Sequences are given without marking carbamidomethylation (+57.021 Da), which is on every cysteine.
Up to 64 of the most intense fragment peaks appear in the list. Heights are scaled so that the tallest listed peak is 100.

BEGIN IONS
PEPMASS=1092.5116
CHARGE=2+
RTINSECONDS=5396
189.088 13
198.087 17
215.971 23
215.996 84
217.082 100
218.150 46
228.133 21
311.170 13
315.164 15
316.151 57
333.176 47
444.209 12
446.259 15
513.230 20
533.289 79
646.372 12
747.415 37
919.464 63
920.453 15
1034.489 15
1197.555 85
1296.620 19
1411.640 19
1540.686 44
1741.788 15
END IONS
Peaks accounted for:
- y2+, 218.150
- y3+, 333.176
- y4+, 446.259
- y5+, 533.289
- y6+, 646.372
- y7+, 747.415
- y9+, 919.464
- y10+, 1034.489
- y11+, 1197.555
- y12+, 1296.620
- y13+, 1411.640
- y14+, 1540.686
- b2+, 217.082
- b3+, 316.151
- b4+, 444.209
- y3-H2O+, 315.164
- b5-H2O+, 513.230
- a2+, 189.088
- internal VQ, 228.133
Hits:
1) SEVQSIEDVYDGDTISLDAK, probability 0.99
Modifications: none | Error: -1.4 ppm | Share of listed intensity explained: 81% | Cleavages seen: 15 of 19 | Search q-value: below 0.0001 | Protein: TcaA 4th domain-containing protein (IGS65_005415, A0AAX1JZY9) | Position in protein: 387-406 | Protein's organism: Streptococcus mutans | Observed mass: 2183.009 Da

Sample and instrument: Organism of origin: Streptococcus mutans serotype C. Recorded for this sample: material: cytoplasmic membrane; medium: Terleckyj defined medium; genotype: sfp deletion. Protease used: trypsin. Recorded on Q Exactive HF.